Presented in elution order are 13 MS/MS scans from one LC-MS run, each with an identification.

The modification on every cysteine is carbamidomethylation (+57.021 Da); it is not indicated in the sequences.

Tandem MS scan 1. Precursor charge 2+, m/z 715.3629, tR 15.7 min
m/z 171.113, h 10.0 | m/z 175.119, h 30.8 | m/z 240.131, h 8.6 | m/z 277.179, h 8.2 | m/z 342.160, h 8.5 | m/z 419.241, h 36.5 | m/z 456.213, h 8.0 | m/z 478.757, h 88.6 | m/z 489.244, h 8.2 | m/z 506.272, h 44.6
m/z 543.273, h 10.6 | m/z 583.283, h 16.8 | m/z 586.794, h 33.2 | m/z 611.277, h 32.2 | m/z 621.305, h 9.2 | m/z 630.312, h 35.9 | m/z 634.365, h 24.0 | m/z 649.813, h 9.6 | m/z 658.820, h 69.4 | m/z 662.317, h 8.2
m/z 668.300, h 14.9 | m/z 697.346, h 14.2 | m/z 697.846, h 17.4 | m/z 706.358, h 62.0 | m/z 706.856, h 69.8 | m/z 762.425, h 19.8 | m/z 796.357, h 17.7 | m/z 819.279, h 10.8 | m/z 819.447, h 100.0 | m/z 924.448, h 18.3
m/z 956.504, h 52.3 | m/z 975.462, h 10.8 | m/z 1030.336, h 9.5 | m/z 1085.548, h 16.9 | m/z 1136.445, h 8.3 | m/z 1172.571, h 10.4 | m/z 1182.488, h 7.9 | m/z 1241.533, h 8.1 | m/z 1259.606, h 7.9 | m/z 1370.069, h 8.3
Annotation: 819.447 [y7], 478.757 [y8^2], 706.856 [p-17^2], 658.820 [y12^2], 706.358 [p-18^2], 956.504 [y8], 506.272 [y4], 419.241 [y3], 630.312 [y11^2], 586.794 [y10^2], 611.277 [b6], 175.119 [y1], 634.365 [y5], 762.425 [y6], 924.448 [b9], 796.357 [b8], 1085.548 [y9], 583.283 [a6], 668.300 [b7], 543.273 [y9^2], 1172.571 [y10], 171.113 [b2], 649.813 [y12-18^2], 621.305 [y11-18^2], 240.131 [b3-18], 489.244 [y4-17], 456.213 [b5-18], 1259.606 [y11]
Hits:
- LGSSEHGQKSPFR [confident, 99%]
Precursor error: +0.2 ppm
Observed mass: 1428.711 Da

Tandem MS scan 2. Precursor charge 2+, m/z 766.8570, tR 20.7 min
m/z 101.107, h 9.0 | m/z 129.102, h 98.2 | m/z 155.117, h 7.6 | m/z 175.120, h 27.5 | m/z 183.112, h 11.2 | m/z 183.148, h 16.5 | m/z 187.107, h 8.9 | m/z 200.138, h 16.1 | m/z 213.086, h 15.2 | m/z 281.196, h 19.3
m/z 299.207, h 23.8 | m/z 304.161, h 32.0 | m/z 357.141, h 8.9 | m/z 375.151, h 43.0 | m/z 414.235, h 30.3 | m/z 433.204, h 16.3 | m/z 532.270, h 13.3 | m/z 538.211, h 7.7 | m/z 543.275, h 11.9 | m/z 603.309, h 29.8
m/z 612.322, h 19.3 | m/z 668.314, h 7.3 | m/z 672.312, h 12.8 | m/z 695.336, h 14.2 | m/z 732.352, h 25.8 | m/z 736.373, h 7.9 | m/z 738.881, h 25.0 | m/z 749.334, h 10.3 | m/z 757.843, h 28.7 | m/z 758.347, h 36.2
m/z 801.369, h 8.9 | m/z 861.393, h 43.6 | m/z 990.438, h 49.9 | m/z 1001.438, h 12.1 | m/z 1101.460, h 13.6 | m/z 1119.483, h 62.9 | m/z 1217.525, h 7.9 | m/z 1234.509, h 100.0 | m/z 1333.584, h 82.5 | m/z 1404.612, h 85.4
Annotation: 1234.509 [y10], 1404.612 [y12], 1333.584 [y11], 1119.483 [y9], 990.438 [y8], 861.393 [y7], 758.347 [p-17^2], 304.161 [y2], 414.235 [b4], 603.309 [y5], 757.843 [p-18^2], 175.120 [y1], 732.352 [y6], 299.207 [b3], 281.196 [b3-18], 433.204 [y3], 200.138 [b2], 1101.460 [y9-18], 532.270 [y4], 672.312 [b6], 1001.438 [b9], 543.275 [b5], 183.112 [b2-17], 101.107 [a1], 801.369 [b7]
Hits:
- KAVDEEEEAVEER [confident, 99%]
Precursor error: -0.5 ppm
Observed mass: 1531.699 Da

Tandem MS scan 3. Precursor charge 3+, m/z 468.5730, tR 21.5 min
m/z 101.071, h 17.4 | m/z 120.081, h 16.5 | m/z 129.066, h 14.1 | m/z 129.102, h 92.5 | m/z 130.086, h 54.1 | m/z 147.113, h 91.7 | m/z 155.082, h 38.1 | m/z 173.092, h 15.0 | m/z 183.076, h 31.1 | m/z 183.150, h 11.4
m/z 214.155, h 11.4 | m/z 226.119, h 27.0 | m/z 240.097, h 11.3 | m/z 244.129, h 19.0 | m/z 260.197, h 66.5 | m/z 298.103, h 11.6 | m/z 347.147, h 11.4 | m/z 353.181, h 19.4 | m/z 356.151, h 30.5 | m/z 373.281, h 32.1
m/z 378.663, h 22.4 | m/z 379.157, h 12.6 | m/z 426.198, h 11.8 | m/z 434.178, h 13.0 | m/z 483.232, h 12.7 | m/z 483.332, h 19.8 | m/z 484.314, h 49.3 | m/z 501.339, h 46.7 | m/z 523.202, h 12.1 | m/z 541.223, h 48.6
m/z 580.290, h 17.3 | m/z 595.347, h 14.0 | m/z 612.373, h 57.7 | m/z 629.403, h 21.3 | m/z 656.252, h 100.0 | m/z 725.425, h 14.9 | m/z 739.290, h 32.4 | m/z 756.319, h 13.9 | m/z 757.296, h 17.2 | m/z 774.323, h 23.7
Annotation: 656.252 [b6-18], 129.102 [y1-18], 147.113 [y1], 260.197 [y2], 612.373 [y5-17], 130.086 [y1-17], 484.314 [y4-17], 541.223 [b5-18], 501.339 [y4], 373.281 [y3], 183.076 [b2-18], 629.403 [y5], 483.332 [y4-18], 244.129 [int. DK], 101.071 [immonium Q], 757.296 [b7-18], 173.092 [a2], 379.157 [b7-18^2], 426.198 [b4-18], 298.103 [b3-18]
Hits:
- EADKDDTQQILK [probable, 90%]
Precursor error: +2.3 ppm
Observed mass: 1402.697 Da

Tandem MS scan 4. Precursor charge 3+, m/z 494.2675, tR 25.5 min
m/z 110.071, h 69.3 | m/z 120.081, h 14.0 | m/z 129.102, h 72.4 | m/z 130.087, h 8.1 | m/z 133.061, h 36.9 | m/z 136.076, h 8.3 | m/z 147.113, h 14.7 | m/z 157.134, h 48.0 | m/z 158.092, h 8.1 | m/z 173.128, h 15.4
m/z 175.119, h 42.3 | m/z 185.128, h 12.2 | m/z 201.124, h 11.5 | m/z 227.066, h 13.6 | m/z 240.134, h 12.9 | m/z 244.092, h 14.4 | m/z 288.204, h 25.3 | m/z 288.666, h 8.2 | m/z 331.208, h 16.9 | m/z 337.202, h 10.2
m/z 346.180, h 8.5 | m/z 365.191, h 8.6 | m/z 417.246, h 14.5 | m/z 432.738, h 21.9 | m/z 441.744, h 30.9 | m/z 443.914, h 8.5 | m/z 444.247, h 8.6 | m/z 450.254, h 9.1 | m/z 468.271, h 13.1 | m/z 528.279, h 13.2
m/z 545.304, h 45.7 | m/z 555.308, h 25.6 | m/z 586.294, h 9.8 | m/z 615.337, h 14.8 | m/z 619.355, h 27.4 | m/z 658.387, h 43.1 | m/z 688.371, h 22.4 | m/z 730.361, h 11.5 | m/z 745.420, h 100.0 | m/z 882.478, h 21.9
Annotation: 745.420 [y6], 110.071 [immonium H], 545.304 [y4], 658.387 [y5], 175.119 [y1], 441.744 [y7^2], 619.355 [y11^2], 555.308 [y10^2], 288.204 [y2], 432.738 [y7-18^2], 882.478 [y7], 173.128 [int. SL-28], 417.246 [y3], 244.092 [b2], 227.066 [b2-17], 528.279 [y4-17], 201.124 [int. SL], 365.191 [int. GGLH], 158.092 [y1-17]
Hits:
- DQKGGLHSLQEIR [confident, 99%]
Precursor error: +0.9 ppm
Observed mass: 1479.781 Da

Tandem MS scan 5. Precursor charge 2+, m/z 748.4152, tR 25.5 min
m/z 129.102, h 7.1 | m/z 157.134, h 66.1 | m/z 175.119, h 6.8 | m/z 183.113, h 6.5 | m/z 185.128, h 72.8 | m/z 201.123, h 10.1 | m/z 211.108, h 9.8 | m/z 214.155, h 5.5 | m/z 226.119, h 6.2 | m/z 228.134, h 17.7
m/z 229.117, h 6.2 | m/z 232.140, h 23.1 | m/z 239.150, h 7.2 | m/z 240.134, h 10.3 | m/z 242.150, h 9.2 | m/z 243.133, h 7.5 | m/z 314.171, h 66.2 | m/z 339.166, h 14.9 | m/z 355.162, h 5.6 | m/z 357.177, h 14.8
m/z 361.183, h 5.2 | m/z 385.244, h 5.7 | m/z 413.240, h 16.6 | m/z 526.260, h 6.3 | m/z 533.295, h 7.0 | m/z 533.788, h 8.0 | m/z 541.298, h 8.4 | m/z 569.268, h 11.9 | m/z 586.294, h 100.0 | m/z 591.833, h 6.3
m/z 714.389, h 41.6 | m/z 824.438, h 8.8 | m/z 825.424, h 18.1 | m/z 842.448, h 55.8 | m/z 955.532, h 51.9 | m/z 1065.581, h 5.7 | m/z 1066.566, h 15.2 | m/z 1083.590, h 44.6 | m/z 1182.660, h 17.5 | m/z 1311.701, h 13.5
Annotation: 586.294 [y5], 185.128 [b2], 314.171 [b3], 157.134 [a2], 842.448 [y7], 955.532 [y8], 1083.590 [y9], 714.389 [y6], 232.140 [y2], 825.424 [y7-17], 228.134 [int. VQ], 1182.660 [y10], 413.240 [b4], 1066.566 [y9-17], 339.166 [int. EVQ-18], 357.177 [int. EVQ], 1311.701 [y11], 569.268 [y5-17], 201.123 [int. EV-28], 211.108 [int. EV-18], 242.150 [int. QI], 824.438 [y7-18], 541.298 [b5], 533.788 [y9-17^2], 243.133 [int. IE], 533.295 [y9-18^2], 175.119 [y1], 591.833 [y10^2], 226.119 [int. PQ], 229.117 [int. EV], 1065.581 [y9-18], 385.244 [a4], 355.162 [int. PQE], 214.155 [int. QI-28], 361.183 [y3]
Hits:
- AIEVQIQKPQEGR [confident, 99%]
Precursor error: +0.3 ppm
Observed mass: 1494.816 Da

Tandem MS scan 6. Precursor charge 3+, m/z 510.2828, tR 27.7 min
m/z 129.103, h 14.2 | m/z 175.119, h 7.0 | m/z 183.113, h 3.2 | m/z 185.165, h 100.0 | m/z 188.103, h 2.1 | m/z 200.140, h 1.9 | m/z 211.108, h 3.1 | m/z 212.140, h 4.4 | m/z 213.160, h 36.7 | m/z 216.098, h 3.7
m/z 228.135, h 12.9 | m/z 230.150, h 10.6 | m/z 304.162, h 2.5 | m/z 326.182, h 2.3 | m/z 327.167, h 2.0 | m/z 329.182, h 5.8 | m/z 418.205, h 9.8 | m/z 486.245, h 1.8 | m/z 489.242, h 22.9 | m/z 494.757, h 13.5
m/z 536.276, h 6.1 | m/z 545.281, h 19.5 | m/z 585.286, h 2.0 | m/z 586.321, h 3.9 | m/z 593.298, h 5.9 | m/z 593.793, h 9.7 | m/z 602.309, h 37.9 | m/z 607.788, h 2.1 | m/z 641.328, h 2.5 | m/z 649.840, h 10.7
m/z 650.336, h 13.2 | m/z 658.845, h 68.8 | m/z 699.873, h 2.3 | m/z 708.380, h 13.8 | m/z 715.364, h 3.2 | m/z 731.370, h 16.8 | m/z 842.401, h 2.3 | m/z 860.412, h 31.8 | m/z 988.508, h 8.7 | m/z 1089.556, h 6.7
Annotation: 185.165 [a2], 658.845 [y11^2], 213.160 [b2], 860.412 [y7], 489.242 [y4], 545.281 [y9^2], 731.370 [y6], 708.380 [y12^2], 494.757 [y8^2], 650.336 [y11-17^2], 228.135 [int. LN], 649.840 [y11-18^2], 230.150 [int. TK], 418.205 [y3], 593.793 [y10-17^2], 988.508 [y8], 175.119 [y1], 1089.556 [y9], 536.276 [y9-18^2], 593.298 [y10-18^2], 329.182 [int. LNT], 212.140 [int. TK-18], 216.098 [int. NT], 304.162 [y2], 699.873 [y12-17^2], 842.401 [y7-18], 188.103 [int. NT-28], 200.140 [int. LN-28], 486.245 [y8-17^2]
Hits:
- LVLNTKEELANER [confident, 99%]
Precursor error: +0.6 ppm
Observed mass: 1527.827 Da

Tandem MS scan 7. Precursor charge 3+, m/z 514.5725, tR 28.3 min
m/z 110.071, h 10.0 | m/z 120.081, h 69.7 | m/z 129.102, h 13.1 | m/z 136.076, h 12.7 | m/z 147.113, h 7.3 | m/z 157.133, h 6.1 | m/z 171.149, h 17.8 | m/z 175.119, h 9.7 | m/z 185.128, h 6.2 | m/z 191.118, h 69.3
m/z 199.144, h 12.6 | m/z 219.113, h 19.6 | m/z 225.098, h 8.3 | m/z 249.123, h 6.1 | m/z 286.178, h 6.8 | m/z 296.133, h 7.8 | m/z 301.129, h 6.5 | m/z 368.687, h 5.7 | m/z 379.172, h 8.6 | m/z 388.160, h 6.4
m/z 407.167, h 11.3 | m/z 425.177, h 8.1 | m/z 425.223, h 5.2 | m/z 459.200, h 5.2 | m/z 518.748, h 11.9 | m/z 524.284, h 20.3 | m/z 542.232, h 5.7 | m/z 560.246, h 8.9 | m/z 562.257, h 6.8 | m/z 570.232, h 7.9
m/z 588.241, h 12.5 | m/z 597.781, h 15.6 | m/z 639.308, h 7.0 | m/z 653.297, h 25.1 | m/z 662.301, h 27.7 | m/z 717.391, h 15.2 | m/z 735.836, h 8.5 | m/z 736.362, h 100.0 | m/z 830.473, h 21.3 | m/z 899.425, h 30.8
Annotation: 736.362 [y6], 120.081 [immonium F], 191.118 [a2], 899.425 [y7], 662.301 [y11^2], 653.297 [y11-18^2], 524.284 [y4], 219.113 [b2], 597.781 [y10^2], 136.076 [immonium Y], 518.748 [y8^2], 110.071 [immonium H], 175.119 [y1], 735.836 [y12^2], 225.098 [int. SH], 425.177 [int. EASH], 639.308 [y5], 562.257 [y9^2], 301.129 [int. HY], 388.160 [int. SHY], 368.687 [y6^2], 459.200 [int. ASHY]
Hits:
- AFEASHYPDVYSR [confident, 99%]
Precursor error: +0.7 ppm
Observed mass: 1540.696 Da

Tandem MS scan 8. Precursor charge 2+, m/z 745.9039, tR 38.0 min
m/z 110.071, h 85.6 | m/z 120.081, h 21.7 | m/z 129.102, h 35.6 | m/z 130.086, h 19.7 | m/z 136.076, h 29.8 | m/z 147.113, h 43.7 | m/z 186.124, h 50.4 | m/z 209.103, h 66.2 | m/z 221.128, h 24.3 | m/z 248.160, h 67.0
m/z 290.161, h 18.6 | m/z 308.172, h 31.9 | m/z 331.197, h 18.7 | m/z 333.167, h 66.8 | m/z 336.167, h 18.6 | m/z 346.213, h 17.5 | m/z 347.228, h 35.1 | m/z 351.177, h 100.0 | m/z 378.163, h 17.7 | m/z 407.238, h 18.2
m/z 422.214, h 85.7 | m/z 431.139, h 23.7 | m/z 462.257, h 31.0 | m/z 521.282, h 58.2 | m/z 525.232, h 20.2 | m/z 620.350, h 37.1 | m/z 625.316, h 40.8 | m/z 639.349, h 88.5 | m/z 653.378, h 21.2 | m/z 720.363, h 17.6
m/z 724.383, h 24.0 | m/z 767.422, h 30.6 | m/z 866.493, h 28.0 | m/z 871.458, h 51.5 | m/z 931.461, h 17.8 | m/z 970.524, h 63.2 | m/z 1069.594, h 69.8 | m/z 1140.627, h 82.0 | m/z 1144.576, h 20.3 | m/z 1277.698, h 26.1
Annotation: 351.177 [b3], 639.349 [y11^2], 422.214 [b4], 110.071 [immonium H], 1140.627 [y10], 1069.594 [y9], 248.160 [y2], 333.167 [b3-18], 209.103 [int. HA], 970.524 [y8], 521.282 [b5], 871.458 [y7], 186.124 [a2], 147.113 [y1], 625.316 [y5], 620.350 [b6], 129.102 [y1-18], 347.228 [y3], 308.172 [int. VHA], 462.257 [y4], 767.422 [b7], 136.076 [immonium Y], 866.493 [b8], 1277.698 [y11], 724.383 [y6], 120.081 [immonium F], 1144.576 [b10], 525.232 [int. FVYD], 130.086 [y1-17], 407.238 [int. VHAV], 378.163 [int. VYD], 346.213 [int. VVF]
Hits:
- NVHAVVFVYDVTK [confident, 99%]
Precursor error: +0.2 ppm
Observed mass: 1489.793 Da

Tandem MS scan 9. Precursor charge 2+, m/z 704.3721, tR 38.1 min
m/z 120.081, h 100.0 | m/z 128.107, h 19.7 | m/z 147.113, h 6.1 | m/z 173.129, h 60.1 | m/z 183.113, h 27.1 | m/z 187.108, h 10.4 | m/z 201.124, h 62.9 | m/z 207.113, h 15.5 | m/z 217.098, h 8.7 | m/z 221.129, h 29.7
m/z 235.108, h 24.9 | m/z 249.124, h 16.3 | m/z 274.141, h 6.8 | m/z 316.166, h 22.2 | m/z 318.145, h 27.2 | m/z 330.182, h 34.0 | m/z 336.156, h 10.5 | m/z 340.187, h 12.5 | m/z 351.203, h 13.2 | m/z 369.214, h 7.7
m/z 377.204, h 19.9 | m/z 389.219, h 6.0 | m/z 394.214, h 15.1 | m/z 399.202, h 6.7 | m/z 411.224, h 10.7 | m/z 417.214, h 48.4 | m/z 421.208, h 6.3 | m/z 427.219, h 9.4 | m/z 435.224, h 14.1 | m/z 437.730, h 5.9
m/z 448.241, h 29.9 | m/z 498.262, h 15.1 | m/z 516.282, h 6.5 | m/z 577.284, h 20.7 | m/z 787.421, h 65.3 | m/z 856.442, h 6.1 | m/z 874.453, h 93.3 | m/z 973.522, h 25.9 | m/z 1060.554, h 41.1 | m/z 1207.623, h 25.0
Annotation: 120.081 [immonium F], 874.453 [y8], 787.421 [y7], 201.124 [b2], 173.129 [a2], 417.214 [b4-18], 1060.554 [y10], 330.182 [b3-18], 448.241 [y4], 221.129 [int. TF-28], 318.145 [int. TFS-18], 183.113 [b2-18], 973.522 [y9], 1207.623 [y11], 235.108 [int. FS], 577.284 [y5], 377.204 [y3], 249.124 [int. TF], 207.113 [int. FS-28], 394.214 [y7^2], 435.224 [b4], 340.187 [int. PIE], 411.224 [int. PIEA], 336.156 [int. TFS], 187.108 [int. SV], 427.219 [int. SPIE], 217.098 [int. FS-18], 274.141 [int. SVS], 516.282 [b5-18], 421.208 [int. FSVS], 147.113 [y1], 856.442 [y8-18], 437.730 [y8^2]
Hits:
- VTFSVSPIEATEK [confident, 99%]
Precursor error: +0.2 ppm
Observed mass: 1406.730 Da

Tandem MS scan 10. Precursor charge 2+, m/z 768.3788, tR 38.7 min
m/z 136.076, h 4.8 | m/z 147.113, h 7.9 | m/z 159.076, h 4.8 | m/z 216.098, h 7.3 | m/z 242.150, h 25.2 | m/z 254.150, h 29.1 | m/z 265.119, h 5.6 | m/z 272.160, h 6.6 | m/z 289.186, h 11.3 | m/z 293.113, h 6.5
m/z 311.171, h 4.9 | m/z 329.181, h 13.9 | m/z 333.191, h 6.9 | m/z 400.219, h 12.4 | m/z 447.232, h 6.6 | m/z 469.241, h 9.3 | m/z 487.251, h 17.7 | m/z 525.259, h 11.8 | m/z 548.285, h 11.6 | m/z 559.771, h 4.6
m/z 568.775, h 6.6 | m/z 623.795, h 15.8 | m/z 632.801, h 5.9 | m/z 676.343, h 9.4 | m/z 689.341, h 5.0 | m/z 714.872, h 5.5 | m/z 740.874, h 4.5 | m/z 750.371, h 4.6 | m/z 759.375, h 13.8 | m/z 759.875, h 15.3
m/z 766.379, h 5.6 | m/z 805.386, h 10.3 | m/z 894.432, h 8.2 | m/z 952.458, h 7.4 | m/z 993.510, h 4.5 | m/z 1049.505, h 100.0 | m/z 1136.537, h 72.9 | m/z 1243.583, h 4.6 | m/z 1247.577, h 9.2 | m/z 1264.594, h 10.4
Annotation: 1049.505 [y8], 1136.537 [y9], 254.150 [b3-18], 242.150 [int. LQ], 487.251 [b5], 623.795 [y10-18^2], 759.875 [p-17^2], 329.181 [int. SLQ], 759.375 [p-18^2], 400.219 [b4], 525.259 [y8^2], 548.285 [y4], 1264.594 [y10], 805.386 [y6], 676.343 [y5], 469.241 [b5-18], 1247.577 [y10-17], 147.113 [y1], 952.458 [y7], 216.098 [int. QS], 333.191 [y2], 272.160 [b3], 447.232 [y3], 568.775 [y9^2], 632.801 [y10^2], 689.341 [y11^2], 311.171 [int. SLQ-18], 159.076 [b2], 559.771 [y9-18^2]
Hits:
- ASLQSPFEQTNWK [confident, 99%]
Precursor error: +0.9 ppm
Observed mass: 1534.743 Da

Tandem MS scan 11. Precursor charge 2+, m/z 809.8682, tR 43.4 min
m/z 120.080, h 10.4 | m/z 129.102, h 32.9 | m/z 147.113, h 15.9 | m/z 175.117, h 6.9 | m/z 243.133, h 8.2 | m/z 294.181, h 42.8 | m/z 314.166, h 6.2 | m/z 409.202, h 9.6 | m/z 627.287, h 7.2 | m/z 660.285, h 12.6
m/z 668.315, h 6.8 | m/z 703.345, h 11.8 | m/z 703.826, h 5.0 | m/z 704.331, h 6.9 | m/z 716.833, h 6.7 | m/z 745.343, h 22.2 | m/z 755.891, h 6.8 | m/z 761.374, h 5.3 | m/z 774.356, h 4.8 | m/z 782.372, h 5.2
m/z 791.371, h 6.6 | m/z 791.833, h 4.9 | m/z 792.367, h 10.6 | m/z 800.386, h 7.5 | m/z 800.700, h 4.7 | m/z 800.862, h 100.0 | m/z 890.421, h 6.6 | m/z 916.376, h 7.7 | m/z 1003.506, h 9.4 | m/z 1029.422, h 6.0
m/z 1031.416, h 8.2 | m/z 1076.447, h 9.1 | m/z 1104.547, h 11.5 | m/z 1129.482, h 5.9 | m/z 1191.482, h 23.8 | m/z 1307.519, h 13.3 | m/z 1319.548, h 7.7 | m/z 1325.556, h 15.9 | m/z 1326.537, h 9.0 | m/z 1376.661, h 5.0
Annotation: 800.862 [p-18^2], 294.181 [y2], 129.102 [y1-18], 1191.482 [y9], 745.343 [y12^2], 147.113 [y1], 1325.556 [b11], 1307.519 [b11-18], 660.285 [y10^2], 703.345 [y5], 120.080 [immonium F], 409.202 [y3], 1076.447 [y8], 916.376 [b8], 716.833 [y11^2]
Hits:
- EGLKDEEDFFDFK [confident, 99%]
Precursor error: +1.2 ppm
Observed mass: 1617.722 Da

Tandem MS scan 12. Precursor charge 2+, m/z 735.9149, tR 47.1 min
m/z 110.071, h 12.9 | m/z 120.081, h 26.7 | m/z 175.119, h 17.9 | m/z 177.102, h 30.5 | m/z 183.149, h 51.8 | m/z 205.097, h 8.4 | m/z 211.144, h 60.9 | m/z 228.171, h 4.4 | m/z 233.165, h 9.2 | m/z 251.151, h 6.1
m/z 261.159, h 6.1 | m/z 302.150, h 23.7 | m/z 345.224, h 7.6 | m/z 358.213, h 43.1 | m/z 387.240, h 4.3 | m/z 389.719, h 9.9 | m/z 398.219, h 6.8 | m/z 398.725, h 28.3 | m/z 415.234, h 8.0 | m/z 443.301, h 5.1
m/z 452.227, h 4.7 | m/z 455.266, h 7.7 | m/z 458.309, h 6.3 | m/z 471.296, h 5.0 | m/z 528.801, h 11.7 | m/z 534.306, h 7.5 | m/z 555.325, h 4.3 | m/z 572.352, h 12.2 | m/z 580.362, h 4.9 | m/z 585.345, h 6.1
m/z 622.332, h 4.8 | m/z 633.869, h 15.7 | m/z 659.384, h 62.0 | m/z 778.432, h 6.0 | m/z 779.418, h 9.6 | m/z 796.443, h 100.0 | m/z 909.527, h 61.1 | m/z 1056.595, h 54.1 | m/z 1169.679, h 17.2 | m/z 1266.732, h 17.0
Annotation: 796.443 [y7], 659.384 [y6], 909.527 [y8], 211.144 [int. PL], 1056.595 [y9], 183.149 [int. PL-28], 358.213 [int. FPL], 177.102 [a2], 398.725 [y7^2], 120.081 [immonium F], 302.150 [b3], 175.119 [y1], 1169.679 [y10], 1266.732 [y11], 633.869 [y11^2], 110.071 [immonium H], 572.352 [y5], 528.801 [y9^2], 389.719 [y7-18^2], 779.418 [y7-17], 233.165 [int. LF-28], 205.097 [b2], 415.234 [b4], 455.266 [y8^2], 345.224 [y3], 398.219 [int. FLH], 458.309 [y4], 261.159 [int. LF], 585.345 [y10^2], 251.151 [int. LH], 778.432 [y7-18], 471.296 [int. PLFL], 452.227 [int. LHSN], 555.325 [y5-17], 387.240 [a4]
Hits:
- GFPLFLHSNLGLR [confident, 99%]
Precursor error: +0.6 ppm
Observed mass: 1469.815 Da

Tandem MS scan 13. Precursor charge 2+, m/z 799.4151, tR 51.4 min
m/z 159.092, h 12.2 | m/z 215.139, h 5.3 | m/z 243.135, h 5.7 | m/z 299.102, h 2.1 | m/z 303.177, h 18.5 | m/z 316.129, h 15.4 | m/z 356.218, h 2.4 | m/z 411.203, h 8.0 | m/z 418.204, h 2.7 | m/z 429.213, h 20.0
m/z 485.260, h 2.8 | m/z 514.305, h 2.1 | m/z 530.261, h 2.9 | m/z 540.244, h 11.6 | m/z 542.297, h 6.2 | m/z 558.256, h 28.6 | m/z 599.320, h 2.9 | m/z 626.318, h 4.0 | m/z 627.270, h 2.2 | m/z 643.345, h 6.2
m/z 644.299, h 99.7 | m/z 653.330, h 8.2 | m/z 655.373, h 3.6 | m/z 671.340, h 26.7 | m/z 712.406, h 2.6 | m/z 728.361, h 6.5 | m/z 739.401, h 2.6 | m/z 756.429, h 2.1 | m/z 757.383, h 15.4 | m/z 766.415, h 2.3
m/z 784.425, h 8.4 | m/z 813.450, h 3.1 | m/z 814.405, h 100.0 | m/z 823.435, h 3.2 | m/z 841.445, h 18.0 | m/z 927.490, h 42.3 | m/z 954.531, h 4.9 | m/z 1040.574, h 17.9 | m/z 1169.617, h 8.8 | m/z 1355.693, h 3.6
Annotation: 814.405 [y7], 644.299 [y5], 927.490 [y8], 558.256 [b4], 671.340 [b5], 429.213 [b3], 303.177 [y2], 841.445 [b7], 1040.574 [y9], 757.383 [y6], 316.129 [int. WE], 159.092 [immonium W], 540.244 [b4-18], 1169.617 [y10], 784.425 [b6], 653.330 [b5-18], 411.203 [b3-18], 643.345 [a5], 542.297 [int. IWEL], 243.135 [b2], 215.139 [a2], 954.531 [b8], 1355.693 [y11], 823.435 [b7-18], 813.450 [a7], 530.261 [a4], 418.204 [y3], 356.218 [int. ELI], 766.415 [b6-18], 627.270 [y5-17], 756.429 [a6]
Hits:
- EIWELIGIPEDQR [confident, 99%]
Precursor error: +0.5 ppm
Observed mass: 1596.816 Da

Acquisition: Sample conditions: run type: standard. The peptide ions were fragmented by HCD. The sample consists of synthetic peptides.